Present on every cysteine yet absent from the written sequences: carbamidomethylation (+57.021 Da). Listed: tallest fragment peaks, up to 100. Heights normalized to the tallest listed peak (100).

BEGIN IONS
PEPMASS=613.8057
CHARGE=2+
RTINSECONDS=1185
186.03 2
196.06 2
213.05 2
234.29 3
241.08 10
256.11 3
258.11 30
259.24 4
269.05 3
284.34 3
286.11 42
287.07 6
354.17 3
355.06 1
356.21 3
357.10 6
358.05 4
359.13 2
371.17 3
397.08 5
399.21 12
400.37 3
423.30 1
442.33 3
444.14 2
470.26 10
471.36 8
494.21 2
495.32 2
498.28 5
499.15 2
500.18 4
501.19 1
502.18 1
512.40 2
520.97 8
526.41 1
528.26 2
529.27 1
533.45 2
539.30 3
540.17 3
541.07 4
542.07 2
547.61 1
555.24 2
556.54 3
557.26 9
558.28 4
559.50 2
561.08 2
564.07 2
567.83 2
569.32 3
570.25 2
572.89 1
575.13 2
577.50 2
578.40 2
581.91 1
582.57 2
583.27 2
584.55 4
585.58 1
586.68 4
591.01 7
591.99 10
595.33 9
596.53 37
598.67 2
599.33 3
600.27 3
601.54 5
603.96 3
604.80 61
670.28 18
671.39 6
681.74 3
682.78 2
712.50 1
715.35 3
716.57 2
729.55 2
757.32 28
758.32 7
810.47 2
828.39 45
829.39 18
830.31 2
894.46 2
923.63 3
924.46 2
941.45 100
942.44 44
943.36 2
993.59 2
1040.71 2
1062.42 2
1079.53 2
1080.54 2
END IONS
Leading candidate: WVIASGDTYSK
Estimated probability: 99%
PTMs: none
Monoisotopic mass: 1225.5979 Da
Precursor error: -0.9 ppm
Matched intensity: 67%
Backbone bonds with an ion: 7 of 10
Measured neutral mass: 1225.597 Da
Marked peaks: 397.08 -> y3+ +YSK, 498.28 -> y4+ +T, 670.28 -> y6+ +GD, 757.32 -> y7+ +S, 828.39 -> y8+ +A, 941.45 -> y9+ +I, 520.97 -> y10++ +V, 286.11 -> b2+ +WV, 399.21 -> b3+ +I, 470.26 -> b4+ +A, 557.26 -> b5+ +S, 595.33 -> y5-H2O+, 539.30 -> b5-H2O+, 258.11 -> a2+, 371.17 -> a3+, 442.33 -> a4+, 604.80 -> parent-H2O++, 400.37 -> b3+ isotope, 499.15 -> y4+ isotope, 558.28 -> b5+ isotope, 671.39 -> y6+ isotope, 758.32 -> y7+ isotope, 829.39 -> y8+ isotope, 942.44 -> y9+ isotope

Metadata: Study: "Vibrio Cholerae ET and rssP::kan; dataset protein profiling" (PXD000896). Sample organism: Vibrio cholerae. Sample conditions: strain: N16961 (El Tor O1); material: culture supernatant; genotype: wild type; medium: LB broth; fraction: gel segment 10. Protease: trypsin. Data acquired on LTQ Orbitrap Velos. Fragments were measured at unit resolution, so match them within 0.5 m/z.